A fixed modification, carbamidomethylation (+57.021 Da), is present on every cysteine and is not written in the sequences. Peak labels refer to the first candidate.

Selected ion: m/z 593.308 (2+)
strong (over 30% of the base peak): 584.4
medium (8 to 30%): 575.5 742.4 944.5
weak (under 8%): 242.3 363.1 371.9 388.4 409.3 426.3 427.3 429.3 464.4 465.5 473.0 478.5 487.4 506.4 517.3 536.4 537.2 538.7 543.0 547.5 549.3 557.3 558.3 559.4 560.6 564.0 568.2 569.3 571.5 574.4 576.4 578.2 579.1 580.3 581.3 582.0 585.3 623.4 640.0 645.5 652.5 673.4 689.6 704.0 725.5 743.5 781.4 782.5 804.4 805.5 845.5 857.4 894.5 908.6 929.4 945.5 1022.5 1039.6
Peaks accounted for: 371.9 [y6++] | 427.3 [b4-NH3] | 473.0 [y8++] | 517.3 [y4] | 584.4 [p-H2O++] | 742.4 [y6] | 743.5 [y6 isotope] | 781.4 [b7-NH3] | 782.5 [b7-NH3 isotope] | 857.4 [y7] | 894.5 [b8-NH3] | 944.5 [y8] | 945.5 [y8 isotope]
Candidate: QISDPQELQK
Certainty: 0.99
Modified residues: none
Formula: C50H84N14O19
Share of listed intensity explained: 63%
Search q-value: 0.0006
Protein match: Mitochondria-eating protein C-terminal domain-containing protein (CGI_10002917, K1QK25)
Location: 238-247
Species: Magallana gigas

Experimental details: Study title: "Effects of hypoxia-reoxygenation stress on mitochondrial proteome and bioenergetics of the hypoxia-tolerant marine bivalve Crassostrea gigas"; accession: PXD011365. The material is from Magallana gigas. The sample: material: gill mitochondria; extract: phosphoprotein-enriched mitochondrial proteins. Enzyme: trypsin. Fragment tolerance: 0.5 m/z.